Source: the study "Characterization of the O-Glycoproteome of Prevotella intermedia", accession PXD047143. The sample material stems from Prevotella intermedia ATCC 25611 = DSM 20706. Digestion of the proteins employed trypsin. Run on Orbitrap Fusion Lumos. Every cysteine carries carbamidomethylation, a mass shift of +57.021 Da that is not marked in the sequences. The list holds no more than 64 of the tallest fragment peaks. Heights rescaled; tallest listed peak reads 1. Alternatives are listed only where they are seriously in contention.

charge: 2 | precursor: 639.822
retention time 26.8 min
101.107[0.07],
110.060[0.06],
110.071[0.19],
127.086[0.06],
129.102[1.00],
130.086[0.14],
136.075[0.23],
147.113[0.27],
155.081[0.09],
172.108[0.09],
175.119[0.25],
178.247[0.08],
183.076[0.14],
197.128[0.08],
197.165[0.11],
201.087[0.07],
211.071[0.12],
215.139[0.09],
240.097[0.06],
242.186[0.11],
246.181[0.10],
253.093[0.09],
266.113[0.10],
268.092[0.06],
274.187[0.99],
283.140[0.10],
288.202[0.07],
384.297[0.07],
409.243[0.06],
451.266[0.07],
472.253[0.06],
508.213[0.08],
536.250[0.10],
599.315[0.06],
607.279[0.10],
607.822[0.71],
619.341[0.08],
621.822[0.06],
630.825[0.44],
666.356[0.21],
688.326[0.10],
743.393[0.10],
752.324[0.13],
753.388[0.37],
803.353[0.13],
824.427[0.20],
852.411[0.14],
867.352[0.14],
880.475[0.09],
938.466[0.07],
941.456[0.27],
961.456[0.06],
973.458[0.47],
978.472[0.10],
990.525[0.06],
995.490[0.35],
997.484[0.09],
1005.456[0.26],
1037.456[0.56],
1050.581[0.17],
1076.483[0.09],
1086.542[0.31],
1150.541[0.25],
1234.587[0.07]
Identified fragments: a1 = 101.107 | y1 = 175.119 | b2 = 242.186 | y2 = 274.187 | y4-CH4SO = 472.253 | y4 = 536.250 | p-CH4SO++ = 607.822 | y6-CH4SO = 688.326 | b7 = 743.393 | y6 = 752.324 | y7-CH4SO = 803.353 | y7 = 867.352 | b9-CH4SO = 941.456 | y9-CH4SO = 973.458 | b9 = 1005.456 | y9 = 1037.456 | y10-CH4SO = 1086.542 | y10 = 1150.541
Leading candidate: KLGLDTDM(ox)DVR (very strong)
Backbone bonds with an ion: 7 of 10; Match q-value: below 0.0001; Protein: DNA-directed RNA polymerase (rpoB, K4LMZ7); Observed mass: 1277.629 Da